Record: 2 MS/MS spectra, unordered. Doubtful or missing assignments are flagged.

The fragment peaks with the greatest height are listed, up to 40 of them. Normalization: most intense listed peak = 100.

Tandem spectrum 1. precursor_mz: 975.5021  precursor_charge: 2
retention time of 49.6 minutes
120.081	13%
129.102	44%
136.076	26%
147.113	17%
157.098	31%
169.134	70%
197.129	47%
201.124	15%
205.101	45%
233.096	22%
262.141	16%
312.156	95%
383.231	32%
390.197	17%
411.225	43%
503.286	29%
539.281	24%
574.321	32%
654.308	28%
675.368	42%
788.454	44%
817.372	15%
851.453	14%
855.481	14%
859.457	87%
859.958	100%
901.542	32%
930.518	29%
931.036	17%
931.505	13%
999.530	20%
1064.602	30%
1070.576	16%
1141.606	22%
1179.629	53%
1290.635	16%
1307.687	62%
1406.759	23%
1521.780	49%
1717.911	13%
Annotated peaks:
  129.102 y1-H2O
  136.076 Imm-Y
  147.113 y1
  169.134 int(PV-CO)
  197.129 int(PV)
  205.101 a2
  233.096 b2
  262.141 y2
  312.156 int(PVD)
  390.197 y3
  411.225 int(PVDV)
  503.286 y4
  539.281 int(PVDVQ)
  574.321 y5
  654.308 int(PVDVQD)
  675.368 y6
  788.454 y7
  859.457 y15 2+
  859.958 y15 2+ 13C
  901.542 y8
  1064.602 y9
  1179.629 y10
  1307.687 y11
  1406.759 y12
  1521.780 y13
  1717.911 y15
Candidate: TMPVDVQDYILTALQDK, firm
Chemical formula: C86H140N20O29S
Theoretical neutral mass: 1948.9816 Da
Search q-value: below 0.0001
Taxon: Methanococcus maripaludis
Measured neutral mass: 1948.990 Da

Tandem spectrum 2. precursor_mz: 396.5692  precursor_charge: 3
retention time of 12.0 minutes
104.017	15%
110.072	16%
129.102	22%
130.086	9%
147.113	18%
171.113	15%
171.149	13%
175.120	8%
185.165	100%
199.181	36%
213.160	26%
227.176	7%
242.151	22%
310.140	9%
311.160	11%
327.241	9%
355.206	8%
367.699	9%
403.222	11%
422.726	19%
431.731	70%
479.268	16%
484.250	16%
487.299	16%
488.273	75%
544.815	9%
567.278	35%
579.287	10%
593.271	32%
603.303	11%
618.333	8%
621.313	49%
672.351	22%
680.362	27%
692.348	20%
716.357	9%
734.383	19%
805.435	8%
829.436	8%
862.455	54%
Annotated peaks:
  110.072 Imm-H
  129.102 y1-H2O
  130.086 y1-NH3
  147.113 y1
  171.113 int(IG)
  185.165 a2
  199.181 int(II-CO)
  213.160 b2
  227.176 int(II)
  242.151 int(IGA)
  311.160 y5 2+
  355.206 y3
  367.699 y6 2+
  403.222 y7 2+
  422.726 y8-H2O 2+
  431.731 y8 2+
  479.268 y9-H2O 2+
  484.250 y4
  488.273 y9 2+
  544.815 y10 2+
  603.303 y5-H2O
  621.313 y5
  805.435 y7
  862.455 y8
Candidate: VIIGAIHEAHK, tentative; alternatively VILGAIHEAHK, tentative
I/L variants: identical fragment masses.
Measured neutral mass: 1186.686 Da

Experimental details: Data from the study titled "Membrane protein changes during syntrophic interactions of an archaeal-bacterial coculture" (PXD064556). Species listed for the study: Nitratidesulfovibrio vulgaris str. Hildenborough and Methanococcus maripaludis S2. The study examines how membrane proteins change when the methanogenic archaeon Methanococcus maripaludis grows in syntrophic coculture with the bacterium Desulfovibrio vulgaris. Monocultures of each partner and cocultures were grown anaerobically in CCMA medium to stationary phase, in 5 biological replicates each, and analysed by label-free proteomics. Sample conditions: treatment: monoculture; material: whole cells; medium: CCMA medium, anaerobic, 37 °C; time: stationary phase. Digestion protease: trypsin. MS2 spectra: HCD, acquired on Orbitrap Exploris 480.